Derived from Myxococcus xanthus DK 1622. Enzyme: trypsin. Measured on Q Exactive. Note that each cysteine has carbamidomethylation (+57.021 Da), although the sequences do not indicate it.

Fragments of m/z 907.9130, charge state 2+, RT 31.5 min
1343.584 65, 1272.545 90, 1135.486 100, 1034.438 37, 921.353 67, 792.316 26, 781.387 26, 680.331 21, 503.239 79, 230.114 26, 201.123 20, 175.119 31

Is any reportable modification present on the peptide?
No reportable modification.

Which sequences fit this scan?
AASLEAHTLECEPCAR [firm, 99%]

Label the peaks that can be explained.
  175.119 y1
  201.123 internal SL
  230.114 b3
  503.239 y4
  680.331 b7
  781.387 b8
  792.316 y6
  921.353 y7
  1034.438 y8
  1135.486 y9
  1272.545 y10
  1343.584 y11

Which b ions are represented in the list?
b3, b7 and b8.

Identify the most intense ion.
The ion y9 accounts for m/z 1135.486: the last 9 residues (TLECEPCAR), charge 1+.

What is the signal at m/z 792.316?
The peak at m/z 792.316 is the ion y6, which here means the last 6 residues (CEPCAR), charge 1+.